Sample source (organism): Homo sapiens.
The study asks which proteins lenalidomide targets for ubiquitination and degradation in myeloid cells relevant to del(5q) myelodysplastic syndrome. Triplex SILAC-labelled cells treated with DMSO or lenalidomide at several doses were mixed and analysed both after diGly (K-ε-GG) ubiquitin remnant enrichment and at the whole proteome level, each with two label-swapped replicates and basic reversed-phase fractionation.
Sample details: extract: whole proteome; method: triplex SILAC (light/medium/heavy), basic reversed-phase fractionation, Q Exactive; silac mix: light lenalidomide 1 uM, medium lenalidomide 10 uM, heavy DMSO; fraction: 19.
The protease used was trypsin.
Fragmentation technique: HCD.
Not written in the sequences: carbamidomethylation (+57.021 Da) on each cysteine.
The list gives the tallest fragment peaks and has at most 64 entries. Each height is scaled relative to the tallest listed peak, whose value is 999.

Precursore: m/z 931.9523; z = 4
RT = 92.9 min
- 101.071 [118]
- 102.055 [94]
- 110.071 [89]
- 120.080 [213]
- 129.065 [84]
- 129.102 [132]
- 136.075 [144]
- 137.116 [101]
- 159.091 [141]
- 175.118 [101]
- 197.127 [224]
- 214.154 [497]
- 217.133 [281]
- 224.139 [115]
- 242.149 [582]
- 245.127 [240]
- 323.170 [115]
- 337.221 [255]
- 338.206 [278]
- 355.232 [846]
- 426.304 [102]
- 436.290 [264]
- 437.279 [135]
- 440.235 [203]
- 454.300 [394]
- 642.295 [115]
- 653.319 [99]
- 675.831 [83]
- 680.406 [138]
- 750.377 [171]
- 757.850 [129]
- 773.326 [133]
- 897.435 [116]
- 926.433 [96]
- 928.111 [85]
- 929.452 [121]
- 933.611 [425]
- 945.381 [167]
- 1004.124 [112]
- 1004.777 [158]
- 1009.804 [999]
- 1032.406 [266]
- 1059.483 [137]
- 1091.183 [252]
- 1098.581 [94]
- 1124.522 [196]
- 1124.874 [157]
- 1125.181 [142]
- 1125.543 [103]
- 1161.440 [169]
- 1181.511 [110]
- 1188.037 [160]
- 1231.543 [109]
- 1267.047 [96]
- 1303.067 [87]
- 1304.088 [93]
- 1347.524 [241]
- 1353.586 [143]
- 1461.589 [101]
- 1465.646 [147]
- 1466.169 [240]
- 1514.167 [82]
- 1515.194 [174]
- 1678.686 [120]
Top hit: QILVPFPPQTAASPDEQKVFALWESGDMSDQHR, probability 90%
PTMs: none
Formula: C166H250N44O52S
Precursor mass error: -5.1 ppm
Intensity explained: 66%
From protein: DNA-directed RNA polymerase III subunit RPC5 (POLR3E, Q9NVU0)
Species: Homo sapiens
Residues whose order the peaks leave open: Q1-I2, P5-F6, P8-A12, P14-L22, G26-D27, S29-D30, Q31-H32
Annotated peaks: 175.118 = y_1, 440.235 = y_3, 642.295 = y_5, 773.326 = y_6, 945.381 = y_8, 1032.406 = y_9, 1161.440 = y_10, 1347.524 = y_11, 1188.037 = y_20++, 1231.543 = y_21++, 1465.646 = y_26++, 1009.804 = y_27+++, 1091.183 = y_29+++, 242.149 = b_2, 355.232 = b_3, 454.300 = b_4, 224.139 = b_2-H2O, 337.221 = b_3-H2O, 338.206 = b_3-NH3, 436.290 = b_4-H2O, 437.279 = b_4-NH3, 680.406 = b_6-H2O, 101.071 = a_1, 214.154 = a_2, 426.304 = a_4, 197.127 = internal VP, 217.133 = internal PF-CO, 245.127 = internal PF, 323.170 = internal PPQ, 102.055 = Imm-E, 110.071 = Imm-H, 120.080 = Imm-F, 159.091 = Imm-W